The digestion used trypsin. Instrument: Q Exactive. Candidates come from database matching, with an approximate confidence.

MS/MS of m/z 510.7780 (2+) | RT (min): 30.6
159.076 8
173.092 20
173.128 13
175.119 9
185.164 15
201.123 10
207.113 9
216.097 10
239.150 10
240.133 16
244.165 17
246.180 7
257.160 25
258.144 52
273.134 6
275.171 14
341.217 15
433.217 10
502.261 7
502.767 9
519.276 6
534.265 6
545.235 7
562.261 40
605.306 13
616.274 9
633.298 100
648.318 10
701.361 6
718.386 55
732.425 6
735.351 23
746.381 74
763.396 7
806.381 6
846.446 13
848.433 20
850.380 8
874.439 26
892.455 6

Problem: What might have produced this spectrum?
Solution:
  RFEEAIQK (0.99)

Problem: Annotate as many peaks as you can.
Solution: {"b5": 633.298, "b6": 746.381, "a6": 718.386, "y2-NH3": 258.144, "b4": 562.261, "b7": 874.439, "y2-H2O": 257.160, "y2": 275.171, "a7": 846.446, "a5": 605.306, "b3": 433.217, "b5-NH3": 616.274, "precursor-NH3^2 isotope": 502.767, "precursor-NH3^2": 502.261, "b4-NH3": 545.235, "a4": 534.265}

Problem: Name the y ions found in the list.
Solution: y2.